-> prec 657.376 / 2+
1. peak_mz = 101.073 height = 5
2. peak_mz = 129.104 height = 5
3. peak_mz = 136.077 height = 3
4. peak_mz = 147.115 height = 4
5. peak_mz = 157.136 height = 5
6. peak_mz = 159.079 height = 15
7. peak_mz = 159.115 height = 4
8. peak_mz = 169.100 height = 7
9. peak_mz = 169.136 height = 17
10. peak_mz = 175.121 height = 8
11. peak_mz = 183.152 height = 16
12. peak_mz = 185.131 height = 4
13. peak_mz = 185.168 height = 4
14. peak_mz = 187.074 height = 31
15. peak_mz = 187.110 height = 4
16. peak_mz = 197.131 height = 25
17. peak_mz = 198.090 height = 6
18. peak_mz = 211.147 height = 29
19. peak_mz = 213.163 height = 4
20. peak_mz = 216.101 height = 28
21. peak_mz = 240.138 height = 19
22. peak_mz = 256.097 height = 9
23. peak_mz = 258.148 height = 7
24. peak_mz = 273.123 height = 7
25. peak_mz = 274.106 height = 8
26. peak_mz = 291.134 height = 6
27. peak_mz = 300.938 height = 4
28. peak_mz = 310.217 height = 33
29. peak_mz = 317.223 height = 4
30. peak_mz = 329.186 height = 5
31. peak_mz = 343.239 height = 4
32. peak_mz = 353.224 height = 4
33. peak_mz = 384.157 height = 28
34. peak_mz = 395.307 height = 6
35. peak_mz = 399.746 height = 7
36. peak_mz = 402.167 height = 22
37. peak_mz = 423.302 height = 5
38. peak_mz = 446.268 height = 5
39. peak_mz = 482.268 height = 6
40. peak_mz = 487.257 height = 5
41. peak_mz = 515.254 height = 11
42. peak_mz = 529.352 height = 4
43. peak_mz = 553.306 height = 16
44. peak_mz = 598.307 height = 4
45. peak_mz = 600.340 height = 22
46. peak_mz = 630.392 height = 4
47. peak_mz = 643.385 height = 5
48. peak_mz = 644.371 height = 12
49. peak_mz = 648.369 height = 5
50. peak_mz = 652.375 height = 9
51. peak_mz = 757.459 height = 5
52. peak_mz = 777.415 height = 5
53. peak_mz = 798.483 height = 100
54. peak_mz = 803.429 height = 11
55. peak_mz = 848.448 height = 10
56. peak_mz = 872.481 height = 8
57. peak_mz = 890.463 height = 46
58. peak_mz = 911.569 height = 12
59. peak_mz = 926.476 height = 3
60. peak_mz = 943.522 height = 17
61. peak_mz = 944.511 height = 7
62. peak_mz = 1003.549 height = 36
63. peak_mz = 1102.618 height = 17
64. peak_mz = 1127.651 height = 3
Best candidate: VSAIADLPLSEAK 90%
Molecular formula: C58H100N14O20 | Monoisotopic mass: 1312.7238 Da | Order not shown by the fragments: V1-S2, P8-A12
Interpreted peaks:
- 129.104: y1-H2O
- 147.115: y1
- 159.115: a2
- 169.100: b2-H2O
- 187.110: b2
- 240.138: b3-H2O
- 258.148: b3
- 329.186: y3-H2O
- 353.224: b4-H2O
- 644.371: y6
- 648.369: parent-H2O(2+)
- 652.375: b7-H2O
- 757.459: y7
- 872.481: y8
- 943.522: y9
- 1127.651: y11
Probable co-eluting peptide: DASQIPAALEAVK (2+), giving b2 187.074, b3 274.106, y3 317.223, b4 402.167, y4 446.268, b5 515.254, y6 630.392, y8 798.483, y9 911.569

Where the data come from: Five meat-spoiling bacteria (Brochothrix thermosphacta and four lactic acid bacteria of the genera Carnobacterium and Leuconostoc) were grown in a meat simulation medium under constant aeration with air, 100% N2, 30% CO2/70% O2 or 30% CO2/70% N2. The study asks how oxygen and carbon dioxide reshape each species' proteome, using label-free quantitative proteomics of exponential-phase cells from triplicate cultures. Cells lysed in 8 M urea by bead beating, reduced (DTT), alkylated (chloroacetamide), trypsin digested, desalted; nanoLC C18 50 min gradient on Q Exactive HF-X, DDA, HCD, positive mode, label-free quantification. Recorded for this sample: material: bacterial cells; medium: meat simulation medium; time: exponential growth phase. Cleavage enzyme: trypsin. Note that the data were acquired on Q Exactive HF-X with HCD fragmentation.